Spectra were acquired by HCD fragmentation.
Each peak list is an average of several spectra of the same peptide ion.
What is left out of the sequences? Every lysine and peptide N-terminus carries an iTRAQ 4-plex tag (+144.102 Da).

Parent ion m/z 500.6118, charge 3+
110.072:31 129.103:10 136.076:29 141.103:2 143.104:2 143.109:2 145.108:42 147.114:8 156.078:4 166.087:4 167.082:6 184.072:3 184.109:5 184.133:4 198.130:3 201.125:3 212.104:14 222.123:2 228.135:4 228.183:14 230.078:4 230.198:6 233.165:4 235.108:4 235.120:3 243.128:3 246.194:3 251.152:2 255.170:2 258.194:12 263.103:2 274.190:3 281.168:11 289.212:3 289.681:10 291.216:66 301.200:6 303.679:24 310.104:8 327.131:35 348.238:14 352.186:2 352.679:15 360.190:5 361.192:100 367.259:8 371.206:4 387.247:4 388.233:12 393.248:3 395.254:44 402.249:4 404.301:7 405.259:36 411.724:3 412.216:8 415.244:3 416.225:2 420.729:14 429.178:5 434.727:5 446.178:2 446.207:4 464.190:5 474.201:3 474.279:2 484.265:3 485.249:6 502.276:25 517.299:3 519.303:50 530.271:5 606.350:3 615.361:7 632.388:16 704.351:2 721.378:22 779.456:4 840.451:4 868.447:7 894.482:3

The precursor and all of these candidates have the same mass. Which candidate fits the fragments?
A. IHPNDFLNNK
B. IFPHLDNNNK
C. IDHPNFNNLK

The answer is A. Matches among the b and y ions: 15 for A, 4 for B and 9 for C.

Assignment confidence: secure
Marked peaks: 291.22 -> y1; 405.26 -> y2; 519.30 -> y3; 632.39 -> y4; 779.46 -> y5; 894.48 -> y6; 258.19 -> b1; 395.25 -> b2; 198.13 -> b2(2+); 606.35 -> b4; 303.68 -> b4(2+); 721.38 -> b5; 361.19 -> b5(2+); 868.45 -> b6; 434.73 -> b6(2+); 274.19 -> y1-17; 387.25 -> y2-18; 388.23 -> y2-17; 502.28 -> y3-17; 615.36 -> y4-17; 704.35 -> b5-17; 352.19 -> b5-18(2+); 352.68 -> b5-17(2+); 230.20 -> a1; 367.26 -> a2; 840.45 -> a6; 184.11 -> PN-28 internal; 212.10 -> PN internal; 228.14 -> LN internal; 230.08 -> ND internal; 235.11 -> DF-28 internal; 235.12 -> HP internal; 263.10 -> DF internal; 327.13 -> PND internal; 464.19 -> HPND internal; 474.20 -> PNDF internal; 110.07 -> imm H; 145.11 -> whole tag